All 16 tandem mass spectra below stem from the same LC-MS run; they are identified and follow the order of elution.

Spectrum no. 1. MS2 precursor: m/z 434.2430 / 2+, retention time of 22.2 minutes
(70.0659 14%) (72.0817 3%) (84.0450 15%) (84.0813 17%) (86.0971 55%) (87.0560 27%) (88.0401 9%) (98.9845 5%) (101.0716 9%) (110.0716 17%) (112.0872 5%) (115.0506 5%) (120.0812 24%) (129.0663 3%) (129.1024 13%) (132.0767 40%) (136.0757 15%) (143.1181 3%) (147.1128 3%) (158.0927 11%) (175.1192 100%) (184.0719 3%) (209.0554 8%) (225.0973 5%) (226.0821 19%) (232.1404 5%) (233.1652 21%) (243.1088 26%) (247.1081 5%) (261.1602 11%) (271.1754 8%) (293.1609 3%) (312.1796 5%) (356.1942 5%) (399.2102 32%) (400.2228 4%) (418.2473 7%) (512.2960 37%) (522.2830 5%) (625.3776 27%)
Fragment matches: 175.1192 is y(1); 312.1796 is y(2); 399.2102 is y(3); 512.2960 is y(4); 625.3776 is y(5); 243.1088 is b(2); 356.1942 is b(3); 158.0927 is y(1)-NH3; 225.0973 is b(2)-H2O; 226.0821 is b(2)-NH3; 87.0560 is a(1); 84.0450 is imm(Q-NH3); 86.0971 is imm(L/I); 101.0716 is imm(Q); 110.0716 is imm(H); 112.0872 is imm(R-NH3)
Call: NQLLSHR - near certain
Modified residues: none | Matched intensity: 63%

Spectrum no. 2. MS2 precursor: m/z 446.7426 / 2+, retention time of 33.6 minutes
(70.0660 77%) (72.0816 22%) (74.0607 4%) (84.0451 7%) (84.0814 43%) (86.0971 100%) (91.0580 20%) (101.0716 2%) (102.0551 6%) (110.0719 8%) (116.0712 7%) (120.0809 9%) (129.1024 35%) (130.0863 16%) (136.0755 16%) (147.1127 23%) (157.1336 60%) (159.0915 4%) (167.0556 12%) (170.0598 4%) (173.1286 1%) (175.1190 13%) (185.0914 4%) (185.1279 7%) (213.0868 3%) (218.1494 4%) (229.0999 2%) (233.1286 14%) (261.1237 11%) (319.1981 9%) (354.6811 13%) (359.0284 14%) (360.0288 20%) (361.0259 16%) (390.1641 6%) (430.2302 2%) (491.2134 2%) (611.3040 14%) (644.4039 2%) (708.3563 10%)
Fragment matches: 147.1127 is y(1); 218.1494 is y(2); 319.1981 is y(3); 611.3040 is y(5); 708.3563 is y(6); 354.6811 is y(6)²⁺; 185.1279 is b(2); 129.1024 is y(1)-H2O; 130.0863 is y(1)-NH3; 430.2302 is y(4)-H2O; 157.1336 is a(2); 233.1286 is internal PY-CO; 261.1237 is internal PY; 390.1641 is internal PYE; 491.2134 is internal PYET; 70.0660 is imm(P); 74.0607 is imm(T); 84.0451 is imm(E-H2O); 84.0814 is imm(K-NH3); 86.0971 is imm(L/I); 102.0551 is imm(E); 136.0755 is imm(Y)
Call: AIPYETAK - near certain
Modified residues: none | Matched intensity: 74%

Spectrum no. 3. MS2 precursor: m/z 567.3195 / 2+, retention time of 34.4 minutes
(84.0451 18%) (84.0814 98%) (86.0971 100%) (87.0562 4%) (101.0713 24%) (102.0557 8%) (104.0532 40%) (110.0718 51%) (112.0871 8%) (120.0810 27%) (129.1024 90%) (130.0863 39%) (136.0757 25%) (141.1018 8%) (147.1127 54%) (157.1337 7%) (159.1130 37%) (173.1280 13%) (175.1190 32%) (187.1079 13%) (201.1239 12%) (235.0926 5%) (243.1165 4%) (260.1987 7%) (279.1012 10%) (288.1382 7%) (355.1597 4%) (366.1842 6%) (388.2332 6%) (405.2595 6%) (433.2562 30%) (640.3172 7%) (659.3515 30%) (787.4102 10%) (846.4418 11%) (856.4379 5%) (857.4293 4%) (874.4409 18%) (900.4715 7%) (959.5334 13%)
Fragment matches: 147.1127 is y(1); 260.1987 is y(2); 433.2562 is b(3); 659.3515 is b(5); 787.4102 is b(6); 874.4409 is b(7); 129.1024 is y(1)-H2O; 130.0863 is y(1)-NH3; 856.4379 is b(7)-H2O; 405.2595 is a(3); 846.4418 is a(7); 355.1597 is internal PEQ; 84.0451 is imm(E-H2O); 84.0814 is imm(K-NH3); 86.0971 is imm(L/I); 101.0713 is imm(Q); 102.0557 is imm(E); 112.0871 is imm(R-NH3); 136.0757 is imm(Y)
Call: RYIPEQSLK - near certain
Modified residues: none | Matched intensity: 65%

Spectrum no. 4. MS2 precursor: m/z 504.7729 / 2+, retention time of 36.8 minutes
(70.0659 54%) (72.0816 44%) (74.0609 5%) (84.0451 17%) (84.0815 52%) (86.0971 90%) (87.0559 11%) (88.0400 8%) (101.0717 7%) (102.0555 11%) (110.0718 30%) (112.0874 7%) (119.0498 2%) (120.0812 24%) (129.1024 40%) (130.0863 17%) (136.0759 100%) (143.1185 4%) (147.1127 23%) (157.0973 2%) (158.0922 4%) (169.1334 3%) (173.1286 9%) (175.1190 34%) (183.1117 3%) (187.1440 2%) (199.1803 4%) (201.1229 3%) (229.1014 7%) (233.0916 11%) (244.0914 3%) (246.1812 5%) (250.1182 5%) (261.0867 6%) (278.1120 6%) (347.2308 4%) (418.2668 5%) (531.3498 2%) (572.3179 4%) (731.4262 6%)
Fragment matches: 147.1127 is y(1); 246.1812 is y(2); 347.2308 is y(3); 418.2668 is y(4); 531.3498 is y(5); 731.4262 is y(7); 278.1120 is b(2); 129.1024 is y(1)-H2O; 130.0863 is y(1)-NH3; 201.1229 is y(4)-NH3²⁺; 261.0867 is b(2)-NH3; 250.1182 is a(2); 244.0914 is internal NE; 72.0816 is imm(V); 74.0609 is imm(T); 84.0451 is imm(E-H2O); 84.0815 is imm(K-NH3); 86.0971 is imm(L/I); 87.0559 is imm(N); 102.0555 is imm(E); 136.0759 is imm(Y)
Call: YNEAIATVK - near certain
Modified residues: none | Matched intensity: 67%

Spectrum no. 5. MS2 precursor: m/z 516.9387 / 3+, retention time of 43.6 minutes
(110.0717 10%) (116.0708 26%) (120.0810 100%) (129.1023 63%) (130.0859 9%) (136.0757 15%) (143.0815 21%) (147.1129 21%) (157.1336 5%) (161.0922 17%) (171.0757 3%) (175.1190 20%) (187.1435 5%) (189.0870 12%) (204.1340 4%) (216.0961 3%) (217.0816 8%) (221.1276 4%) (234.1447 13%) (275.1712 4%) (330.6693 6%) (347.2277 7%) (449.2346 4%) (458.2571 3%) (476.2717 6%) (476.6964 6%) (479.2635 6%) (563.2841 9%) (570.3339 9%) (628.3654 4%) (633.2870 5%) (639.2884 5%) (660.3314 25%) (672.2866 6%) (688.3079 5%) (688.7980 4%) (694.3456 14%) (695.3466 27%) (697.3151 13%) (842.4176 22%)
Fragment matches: 147.1129 is y(1); 204.1340 is y(2); 275.1712 is y(3); 449.2346 is y(5); 660.3314 is y(7); 330.6693 is y(7)²⁺; 458.2571 is b(4); 628.3654 is b(6); 129.1023 is y(1)-H2O; 130.0859 is y(1)-NH3; 216.0961 is internal SAG; 120.0810 is imm(F)
Call: KLSELGFNPNSSAGK - near certain
Modified residues: none | Matched intensity: 45%

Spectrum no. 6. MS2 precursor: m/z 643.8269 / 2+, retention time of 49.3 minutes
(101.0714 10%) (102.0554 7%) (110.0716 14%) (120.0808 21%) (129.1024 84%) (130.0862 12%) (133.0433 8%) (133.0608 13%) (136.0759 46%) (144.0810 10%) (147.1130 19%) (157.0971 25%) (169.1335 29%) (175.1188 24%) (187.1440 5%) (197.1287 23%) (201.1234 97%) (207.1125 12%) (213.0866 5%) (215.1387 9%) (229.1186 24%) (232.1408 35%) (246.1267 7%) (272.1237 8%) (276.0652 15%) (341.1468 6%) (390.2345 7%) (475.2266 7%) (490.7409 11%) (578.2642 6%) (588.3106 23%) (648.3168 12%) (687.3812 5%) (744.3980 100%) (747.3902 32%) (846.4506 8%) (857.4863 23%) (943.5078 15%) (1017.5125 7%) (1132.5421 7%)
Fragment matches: 147.1130 is y(1); 390.2345 is y(4); 648.3168 is y(6); 747.3902 is y(7); 846.4506 is y(8); 943.5078 is y(9); 229.1186 is b(2); 129.1024 is y(1)-H2O; 130.0862 is y(1)-NH3; 201.1234 is a(2); 102.0554 is imm(E)
Call: DLDPVVEETAAK - near certain
Modified residues: none | Matched intensity: 38%
Probable co-eluting peptide: GVDC(+57.02)IGVIQDGR, charge 2, m/z 644.82; its peaks: 157.0971 is b(2); 175.1188 is y(1); 232.1408 is y(2); 272.1237 is b(3); 475.2266 is y(4); 588.3106 is y(5); 687.3812 is y(6); 744.3980 is y(7); 857.4863 is y(8); 1017.5125 is y(9); 1132.5421 is y(10)

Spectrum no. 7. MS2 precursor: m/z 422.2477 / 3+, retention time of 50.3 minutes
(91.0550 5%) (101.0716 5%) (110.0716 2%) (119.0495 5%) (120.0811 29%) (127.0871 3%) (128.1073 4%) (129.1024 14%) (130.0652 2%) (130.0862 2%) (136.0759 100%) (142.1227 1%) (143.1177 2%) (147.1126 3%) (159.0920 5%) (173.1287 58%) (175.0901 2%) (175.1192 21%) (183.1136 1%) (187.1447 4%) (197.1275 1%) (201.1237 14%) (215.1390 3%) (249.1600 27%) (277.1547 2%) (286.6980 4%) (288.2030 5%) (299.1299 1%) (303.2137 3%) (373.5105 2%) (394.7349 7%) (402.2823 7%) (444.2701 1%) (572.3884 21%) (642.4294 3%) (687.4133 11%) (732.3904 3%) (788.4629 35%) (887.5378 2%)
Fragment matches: 175.1192 is y(1); 303.2137 is y(2); 402.2823 is y(3); 572.3884 is y(5); 286.6980 is y(5)²⁺; 687.4133 is y(6); 788.4629 is y(7); 394.7349 is y(7)²⁺; 887.5378 is y(8); 444.2701 is y(8)²⁺; 277.1547 is b(2); 249.1600 is a(2); 173.1287 is internal TV-CO; 183.1136 is internal TV-H2O; 187.1447 is internal LT-CO; 197.1275 is internal LT-H2O; 201.1237 is internal TV; 215.1390 is internal LT; 136.0759 is imm(Y)
Call: YLTVTDGLVKR - near certain
Modified residues: none | Matched intensity: 77%

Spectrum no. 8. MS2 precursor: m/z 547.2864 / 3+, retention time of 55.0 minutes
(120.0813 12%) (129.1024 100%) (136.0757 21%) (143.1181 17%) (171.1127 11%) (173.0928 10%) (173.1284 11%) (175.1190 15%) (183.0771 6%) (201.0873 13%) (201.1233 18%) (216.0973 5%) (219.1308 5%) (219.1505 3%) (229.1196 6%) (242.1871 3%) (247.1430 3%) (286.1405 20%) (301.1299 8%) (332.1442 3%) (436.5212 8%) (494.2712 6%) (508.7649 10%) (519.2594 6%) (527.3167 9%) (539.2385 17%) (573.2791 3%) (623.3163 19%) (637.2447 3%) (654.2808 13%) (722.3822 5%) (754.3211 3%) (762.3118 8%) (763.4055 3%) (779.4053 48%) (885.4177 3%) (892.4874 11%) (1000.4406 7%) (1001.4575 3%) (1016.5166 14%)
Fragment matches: 219.1308 is y(2); 519.2594 is y(4); 885.4177 is y(8); 1000.4406 is y(9); 242.1871 is b(2); 527.3167 is b(5); 201.1233 is y(2)-H2O; 136.0757 is imm(Y)
Call: LKGLDIDTAGHHYTV - very likely
Modified residues: none | Matched intensity: 15%

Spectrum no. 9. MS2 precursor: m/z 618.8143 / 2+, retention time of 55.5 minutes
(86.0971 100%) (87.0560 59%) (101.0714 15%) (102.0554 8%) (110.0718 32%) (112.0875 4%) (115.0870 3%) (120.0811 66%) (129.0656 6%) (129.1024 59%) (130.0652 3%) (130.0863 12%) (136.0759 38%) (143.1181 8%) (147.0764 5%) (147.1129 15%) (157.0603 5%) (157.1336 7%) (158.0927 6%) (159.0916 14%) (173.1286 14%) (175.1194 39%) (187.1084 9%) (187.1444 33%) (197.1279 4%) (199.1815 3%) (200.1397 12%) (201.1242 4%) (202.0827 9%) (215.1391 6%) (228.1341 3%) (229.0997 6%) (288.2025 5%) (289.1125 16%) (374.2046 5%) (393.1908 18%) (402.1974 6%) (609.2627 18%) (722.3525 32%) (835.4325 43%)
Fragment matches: 175.1194 is y(1); 393.1908 is y(3); 609.2627 is y(5); 722.3525 is y(6); 835.4325 is y(7); 289.1125 is b(3); 402.1974 is b(4); 158.0927 is y(1)-NH3; 157.0603 is b(2)-H2O; 147.0764 is a(2); 374.2046 is a(4); 86.0971 is imm(L/I); 87.0560 is imm(N); 112.0875 is imm(R-NH3)
Call: SSNILLTDSMR - near certain
Modified residues: none | Matched intensity: 47%

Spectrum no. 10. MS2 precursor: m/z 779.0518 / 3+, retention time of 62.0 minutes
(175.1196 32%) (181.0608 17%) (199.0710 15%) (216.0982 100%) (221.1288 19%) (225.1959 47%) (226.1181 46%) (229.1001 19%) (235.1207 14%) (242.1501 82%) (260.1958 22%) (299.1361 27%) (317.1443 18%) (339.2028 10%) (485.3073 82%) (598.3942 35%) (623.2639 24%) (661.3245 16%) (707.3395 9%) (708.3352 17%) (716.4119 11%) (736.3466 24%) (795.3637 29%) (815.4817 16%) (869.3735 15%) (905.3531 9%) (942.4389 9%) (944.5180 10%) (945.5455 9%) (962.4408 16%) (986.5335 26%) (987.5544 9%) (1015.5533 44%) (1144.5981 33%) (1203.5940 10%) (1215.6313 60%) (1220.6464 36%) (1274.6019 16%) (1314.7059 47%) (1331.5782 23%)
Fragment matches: 260.1958 is y(2); 485.3073 is y(4); 598.3942 is y(5); 986.5335 is y(8); 1220.6464 is y(10); 216.0982 is b(2); 317.1443 is b(3); 869.3735 is b(15)²⁺; 199.0710 is b(2)-NH3; 299.1361 is b(3)-H2O; 1331.5782 is b(12)-H2O; 339.2028 is internal LPQ; 623.2639 is internal PHC(+57.02)LD; 736.3466 is internal PHC(+57.02)LDL
Call: SQTFSGDKTYPHC(+57.02)LDLPQLK - very likely
Modified residues: carbamidomethylation on C13 | Matched intensity: 42%

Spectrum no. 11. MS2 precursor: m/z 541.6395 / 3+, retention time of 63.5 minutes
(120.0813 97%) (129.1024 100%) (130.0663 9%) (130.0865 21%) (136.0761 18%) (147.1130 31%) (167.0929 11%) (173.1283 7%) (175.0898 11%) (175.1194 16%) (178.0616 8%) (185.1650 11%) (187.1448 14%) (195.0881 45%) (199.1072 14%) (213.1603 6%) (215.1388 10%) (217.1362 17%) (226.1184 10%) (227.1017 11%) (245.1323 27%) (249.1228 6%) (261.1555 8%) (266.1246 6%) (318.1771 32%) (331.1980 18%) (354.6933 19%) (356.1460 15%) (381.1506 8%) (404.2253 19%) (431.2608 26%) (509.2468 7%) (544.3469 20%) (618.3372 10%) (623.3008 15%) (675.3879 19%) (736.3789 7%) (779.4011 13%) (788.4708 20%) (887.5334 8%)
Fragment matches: 147.1130 is y(1); 261.1555 is y(2); 318.1771 is y(3); 431.2608 is y(4); 544.3469 is y(5); 675.3879 is y(6); 788.4708 is y(7); 887.5334 is y(8); 195.0881 is b(2); 266.1246 is b(3); 381.1506 is b(4); 509.2468 is b(5); 736.3789 is b(7); 129.1024 is y(1)-H2O; 130.0865 is y(1)-NH3; 167.0929 is a(2)
Call: GHADKNIVIMLIGNK - near certain
Modified residues: none | Matched intensity: 48%

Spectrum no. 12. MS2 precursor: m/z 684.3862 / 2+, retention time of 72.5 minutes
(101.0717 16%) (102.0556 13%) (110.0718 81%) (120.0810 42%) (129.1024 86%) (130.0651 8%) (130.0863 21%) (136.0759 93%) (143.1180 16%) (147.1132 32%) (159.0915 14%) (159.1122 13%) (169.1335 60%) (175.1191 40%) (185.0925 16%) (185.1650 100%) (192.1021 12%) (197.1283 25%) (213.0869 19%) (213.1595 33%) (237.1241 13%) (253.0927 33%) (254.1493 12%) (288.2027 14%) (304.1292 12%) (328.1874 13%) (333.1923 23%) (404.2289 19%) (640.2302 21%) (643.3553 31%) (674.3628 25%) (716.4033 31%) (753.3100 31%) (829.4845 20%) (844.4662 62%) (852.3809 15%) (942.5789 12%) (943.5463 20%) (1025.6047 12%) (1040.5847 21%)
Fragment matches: 147.1132 is y(1); 333.1923 is y(2); 404.2289 is y(3); 674.3628 is y(6); 844.4662 is y(8); 943.5463 is y(9); 1040.5847 is y(10); 213.1595 is b(2); 328.1874 is b(3); 129.1024 is y(1)-H2O; 130.0863 is y(1)-NH3; 185.1650 is a(2); 254.1493 is internal PVG; 159.0915 is imm(W)
Call: IVDPVGLGNVAWK - near certain
Modified residues: none | Matched intensity: 41%

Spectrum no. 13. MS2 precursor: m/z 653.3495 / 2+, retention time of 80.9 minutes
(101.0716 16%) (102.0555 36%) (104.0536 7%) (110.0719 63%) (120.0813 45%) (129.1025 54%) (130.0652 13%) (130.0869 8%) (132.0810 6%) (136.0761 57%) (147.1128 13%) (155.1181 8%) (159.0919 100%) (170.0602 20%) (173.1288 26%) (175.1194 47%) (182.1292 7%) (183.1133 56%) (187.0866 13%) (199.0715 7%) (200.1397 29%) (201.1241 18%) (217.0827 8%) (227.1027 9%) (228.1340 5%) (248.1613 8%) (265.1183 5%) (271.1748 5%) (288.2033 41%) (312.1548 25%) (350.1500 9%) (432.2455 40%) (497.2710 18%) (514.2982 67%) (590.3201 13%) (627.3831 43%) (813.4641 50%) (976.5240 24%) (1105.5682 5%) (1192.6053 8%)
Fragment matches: 175.1194 is y(1); 288.2033 is y(2); 514.2982 is y(4); 627.3831 is y(5); 813.4641 is y(6); 976.5240 is y(7); 1105.5682 is y(8); 1192.6053 is y(9); 201.1241 is b(2); 271.1748 is y(2)-NH3; 497.2710 is y(4)-NH3; 183.1133 is b(2)-H2O; 312.1548 is b(3)-H2O; 173.1288 is a(2); 199.0715 is internal SE-H2O; 217.0827 is internal SE; 227.1027 is internal PE; 350.1500 is internal YW; 102.0555 is imm(E); 136.0761 is imm(Y); 159.0919 is imm(W)
Call: LSEYWLPELR - very likely
Modified residues: none | Matched intensity: 64%

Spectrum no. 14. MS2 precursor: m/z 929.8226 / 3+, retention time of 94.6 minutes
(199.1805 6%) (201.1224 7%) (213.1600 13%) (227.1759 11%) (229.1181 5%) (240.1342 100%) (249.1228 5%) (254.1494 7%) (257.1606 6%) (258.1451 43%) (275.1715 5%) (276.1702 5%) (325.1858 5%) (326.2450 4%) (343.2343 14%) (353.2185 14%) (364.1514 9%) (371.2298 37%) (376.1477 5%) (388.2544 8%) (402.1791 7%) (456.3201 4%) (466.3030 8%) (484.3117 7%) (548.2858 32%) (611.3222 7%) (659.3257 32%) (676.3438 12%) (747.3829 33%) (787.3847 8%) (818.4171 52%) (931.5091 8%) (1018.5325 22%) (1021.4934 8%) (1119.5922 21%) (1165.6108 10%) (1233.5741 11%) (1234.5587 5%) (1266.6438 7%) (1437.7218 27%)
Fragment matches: 275.1715 is y(2); 388.2544 is y(3); 548.2858 is y(4); 676.3438 is y(5); 747.3829 is y(6); 818.4171 is y(7); 931.5091 is y(8); 1018.5325 is y(9); 1119.5922 is y(10); 1266.6438 is y(11); 1437.7218 is y(13); 258.1451 is b(3); 371.2298 is b(4); 484.3117 is b(5); 257.1606 is y(2)-H2O; 659.3257 is y(5)-NH3; 240.1342 is b(3)-H2O; 353.2185 is b(4)-H2O; 466.3030 is b(5)-H2O; 343.2343 is a(4); 456.3201 is a(5); 199.1805 is internal IL-CO; 201.1224 is internal TV; 213.1600 is internal VI; 227.1759 is internal IL; 229.1181 is internal VE; 249.1228 is internal FT; 276.1702 is internal FK; 326.2450 is internal VIL; 364.1514 is internal FTD; 402.1791 is internal QC(+57.02)L
Call: GTVILVEFTDFKGNFTSIAAQC(+57.02)LQK - very likely
Modified residues: carbamidomethylation on C22 | Matched intensity: 90%

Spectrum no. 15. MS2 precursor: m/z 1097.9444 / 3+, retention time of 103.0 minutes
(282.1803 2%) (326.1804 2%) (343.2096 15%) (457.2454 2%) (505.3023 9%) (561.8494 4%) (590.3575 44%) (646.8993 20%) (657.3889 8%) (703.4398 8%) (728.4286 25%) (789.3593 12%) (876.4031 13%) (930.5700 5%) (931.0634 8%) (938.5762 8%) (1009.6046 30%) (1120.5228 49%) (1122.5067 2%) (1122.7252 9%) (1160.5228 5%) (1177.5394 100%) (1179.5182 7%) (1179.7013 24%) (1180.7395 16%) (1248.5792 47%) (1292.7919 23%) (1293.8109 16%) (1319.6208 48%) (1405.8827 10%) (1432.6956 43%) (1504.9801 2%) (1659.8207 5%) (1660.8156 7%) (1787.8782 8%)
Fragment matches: 343.2096 is y(3); 457.2454 is y(4); 789.3593 is y(8); 876.4031 is y(9); 1120.5228 is y(11); 1177.5394 is y(12); 1248.5792 is y(13); 1319.6208 is y(14); 1432.6956 is y(15); 1659.8207 is y(17); 1787.8782 is y(19); 657.3889 is b(7); 728.4286 is b(8); 938.5762 is b(10); 1009.6046 is b(11); 505.3023 is b(11)²⁺; 561.8494 is b(12)²⁺; 1179.7013 is b(13); 590.3575 is b(13)²⁺; 1292.7919 is b(14); 646.8993 is b(14)²⁺; 1405.8827 is b(15); 703.4398 is b(15)²⁺; 930.5700 is b(20)²⁺; 326.1804 is y(3)-NH3; 1160.5228 is y(12)-NH3; 282.1803 is internal IAP; 931.0634 is b(20)²⁺ M+1; 1660.8156 is y(17) M+1
Call: KGSLGTIAPLAIGLIVGANILAAGPFSGGSMNPAR - near certain
Modified residues: none | Matched intensity: 92%

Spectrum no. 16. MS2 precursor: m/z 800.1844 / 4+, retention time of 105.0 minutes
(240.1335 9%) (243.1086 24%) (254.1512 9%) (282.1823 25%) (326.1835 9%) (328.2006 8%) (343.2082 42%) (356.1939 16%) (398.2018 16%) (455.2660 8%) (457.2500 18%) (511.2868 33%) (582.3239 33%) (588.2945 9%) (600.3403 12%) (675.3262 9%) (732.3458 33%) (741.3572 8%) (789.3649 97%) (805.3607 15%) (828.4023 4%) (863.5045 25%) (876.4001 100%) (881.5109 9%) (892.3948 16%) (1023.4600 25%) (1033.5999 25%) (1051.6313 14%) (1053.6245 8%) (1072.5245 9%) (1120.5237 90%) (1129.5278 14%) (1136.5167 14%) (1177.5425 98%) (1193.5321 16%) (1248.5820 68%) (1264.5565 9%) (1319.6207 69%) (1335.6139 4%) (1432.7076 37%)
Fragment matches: 343.2082 is y(3); 457.2500 is y(4); 588.2945 is y(5); 675.3262 is y(6); 732.3458 is y(7); 789.3649 is y(8); 876.4001 is y(9); 1023.4600 is y(10); 1120.5237 is y(11); 1177.5425 is y(12); 1248.5820 is y(13); 1319.6207 is y(14); 1432.7076 is y(15); 600.3403 is b(7); 881.5109 is b(10); 326.1835 is y(3)-NH3; 240.1335 is b(3)-H2O; 398.2018 is b(5)-H2O; 511.2868 is b(6)-H2O; 582.3239 is b(7)-H2O; 863.5045 is b(10)-H2O; 1033.5999 is b(12)-H2O; 243.1086 is internal GAN; 282.1823 is internal IAP; 356.1939 is internal GANI
Call: GSLGTIAPIAIGFIVGANILAAGPFSGGSMNPAR - very likely
Modified residues: none | Matched intensity: 86%

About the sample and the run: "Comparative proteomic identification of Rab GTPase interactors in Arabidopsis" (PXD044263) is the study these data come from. Biological source: Arabidopsis thaliana. Experimental condition: strain: Col-0; material: roots; treatment: naphthyl acetic acid; dose: 5 µM; time: 3 days after treatment (17 days growth); medium: 0.3x Murashige and Skoog, 1% sucrose, liquid; extract: anti-GFP co-immunoprecipitation of crosslinked microsomes. Proteins were proteolysed with trypsin. MS instrument: Q Exactive.